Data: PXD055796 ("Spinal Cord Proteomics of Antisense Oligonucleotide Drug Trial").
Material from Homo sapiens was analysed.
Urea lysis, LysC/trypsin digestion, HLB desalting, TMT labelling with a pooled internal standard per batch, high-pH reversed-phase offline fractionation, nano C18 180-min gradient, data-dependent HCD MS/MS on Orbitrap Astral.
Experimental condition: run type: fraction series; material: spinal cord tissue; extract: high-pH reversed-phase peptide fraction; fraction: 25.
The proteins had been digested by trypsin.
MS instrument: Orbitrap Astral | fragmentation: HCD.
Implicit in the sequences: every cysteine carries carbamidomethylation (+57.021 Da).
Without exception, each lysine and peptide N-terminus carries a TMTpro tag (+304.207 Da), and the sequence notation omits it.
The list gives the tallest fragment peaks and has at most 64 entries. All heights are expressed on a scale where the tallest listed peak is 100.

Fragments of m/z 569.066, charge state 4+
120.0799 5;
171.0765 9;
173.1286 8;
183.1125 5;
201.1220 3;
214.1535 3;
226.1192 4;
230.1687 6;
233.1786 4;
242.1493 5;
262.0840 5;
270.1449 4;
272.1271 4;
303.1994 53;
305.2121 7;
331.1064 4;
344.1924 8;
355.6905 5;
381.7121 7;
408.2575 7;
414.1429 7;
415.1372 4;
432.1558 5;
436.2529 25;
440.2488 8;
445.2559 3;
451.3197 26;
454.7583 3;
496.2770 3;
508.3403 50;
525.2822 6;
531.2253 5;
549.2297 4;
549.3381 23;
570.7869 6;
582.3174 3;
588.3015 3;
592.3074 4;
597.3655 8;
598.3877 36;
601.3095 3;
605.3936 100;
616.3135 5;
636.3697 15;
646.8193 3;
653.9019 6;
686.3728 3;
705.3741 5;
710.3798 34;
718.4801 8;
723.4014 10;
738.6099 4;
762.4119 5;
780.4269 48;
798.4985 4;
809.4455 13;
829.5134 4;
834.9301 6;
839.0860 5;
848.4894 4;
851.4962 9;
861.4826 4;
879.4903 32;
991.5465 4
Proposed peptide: MLSSGVCTSTVQLPGK (confidence 0.99)
Modifications: only the fixed ones
Calculated monoisotopic mass: 2272.2416 Da
Explained intensity: 63%
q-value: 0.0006
Protein match: Retinol dehydrogenase 11 (RDH11, Q8TC12)
Residues: 27-42
Protein's organism: Homo sapiens
Order taken from the database: C7-Q12
Peak annotations: 605.39: y3, 303.20: y3^2, 508.34: y2, 780.43: b5, 879.49: b6, 451.32: y1, 436.25: b1, 549.34: b2, 636.37: b3, 723.40: b4, 851.50: a6, 718.48: y4, 173.13: LS-CO internal, 408.26: a1, 305.21: tag ion, 762.41: b5-H2O, 242.15: QL internal, 262.08: CT internal, 183.11: LS-H2O internal, 861.48: b6-H2O, 829.51: y5-NH3, 214.15: QL-CO internal, 201.12: LS internal
Probably mixed in: GYGAGVVTVFK (3+), giving 582.32: b3, 598.39: y2, 710.38: b5, 798.50: y4, 809.45: b6